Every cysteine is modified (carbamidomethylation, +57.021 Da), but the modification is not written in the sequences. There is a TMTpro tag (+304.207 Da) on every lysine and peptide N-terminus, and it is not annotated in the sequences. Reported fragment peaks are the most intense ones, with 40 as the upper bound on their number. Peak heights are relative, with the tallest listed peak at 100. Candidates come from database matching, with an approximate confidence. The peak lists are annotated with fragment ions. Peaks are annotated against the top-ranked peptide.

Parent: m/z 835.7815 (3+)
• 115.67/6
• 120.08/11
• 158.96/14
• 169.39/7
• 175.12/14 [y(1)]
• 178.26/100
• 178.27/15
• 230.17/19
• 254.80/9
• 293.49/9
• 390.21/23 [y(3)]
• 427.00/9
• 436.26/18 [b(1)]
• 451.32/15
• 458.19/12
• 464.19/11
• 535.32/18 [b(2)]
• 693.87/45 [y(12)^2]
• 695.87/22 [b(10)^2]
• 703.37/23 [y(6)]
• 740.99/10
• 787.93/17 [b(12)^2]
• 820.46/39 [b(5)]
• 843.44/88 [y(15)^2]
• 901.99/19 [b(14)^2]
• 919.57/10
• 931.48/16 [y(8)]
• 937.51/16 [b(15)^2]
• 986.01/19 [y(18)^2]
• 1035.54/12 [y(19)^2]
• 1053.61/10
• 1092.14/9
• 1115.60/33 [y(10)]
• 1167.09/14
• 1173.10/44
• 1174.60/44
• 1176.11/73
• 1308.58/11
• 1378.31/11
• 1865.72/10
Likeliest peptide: MVLGDIADRDAIVEALETNR (99%)
Elemental formula: C100[13C]7H182N28[15N]2O36S
Monoisotopic mass: 2504.3229 Da
Precursor error: -0.1 ppm
From protein: SNF-related serine/threonine-protein kinase (Snrk, Q8VDU5)
Organism: Mus musculus
Residues whose order the peaks leave open: L3-D5, I6-D8, R9-D10, A11-I12, V13-E14, L16-E17, T18-N19

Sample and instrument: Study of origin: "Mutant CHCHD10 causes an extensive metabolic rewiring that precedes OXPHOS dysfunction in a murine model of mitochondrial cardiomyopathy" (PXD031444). Species: Mus musculus. Sample conditions: material: heart. The protein sample was treated with trypsin for digestion. Acquisition details: instrument Orbitrap Fusion Lumos, fragmentation HCD.